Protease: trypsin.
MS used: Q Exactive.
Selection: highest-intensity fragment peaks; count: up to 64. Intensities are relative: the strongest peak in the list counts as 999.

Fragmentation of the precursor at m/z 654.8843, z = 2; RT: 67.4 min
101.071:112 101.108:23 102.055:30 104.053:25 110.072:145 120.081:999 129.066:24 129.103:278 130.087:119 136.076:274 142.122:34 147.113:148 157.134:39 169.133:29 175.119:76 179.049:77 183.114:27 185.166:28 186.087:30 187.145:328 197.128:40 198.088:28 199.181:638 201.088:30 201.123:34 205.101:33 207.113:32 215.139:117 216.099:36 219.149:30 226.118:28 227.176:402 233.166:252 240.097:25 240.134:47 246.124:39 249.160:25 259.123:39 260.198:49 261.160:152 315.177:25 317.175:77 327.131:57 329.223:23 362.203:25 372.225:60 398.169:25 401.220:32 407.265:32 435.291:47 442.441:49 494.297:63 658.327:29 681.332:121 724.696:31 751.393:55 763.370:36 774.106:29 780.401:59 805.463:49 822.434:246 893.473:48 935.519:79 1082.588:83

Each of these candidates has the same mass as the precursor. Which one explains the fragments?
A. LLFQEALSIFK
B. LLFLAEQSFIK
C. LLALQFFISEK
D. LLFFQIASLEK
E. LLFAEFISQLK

LLFLAEQSFIK, candidate B.

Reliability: confident, 99%
Fragment assignments: 120.081 [immonium F] | 199.181 [a2] | 227.176 [b2] | 129.103 [y1-H2O] | 233.166 [int. LF-CO] | 822.434 [y7] | 261.160 [int. LF] | 147.113 [y1] | 130.087 [y1-NH3] | 101.071 [immonium Q] | 1082.588 [y9] | 935.519 [y8] | 494.297 [y4] | 751.393 [y6] | 260.198 [y2] | 216.099 [int. QS] | 407.265 [y3] | 102.055 [immonium E] | 201.088 [int. AE] | 198.088 [int. QS-H2O] | 101.108 [immonium K]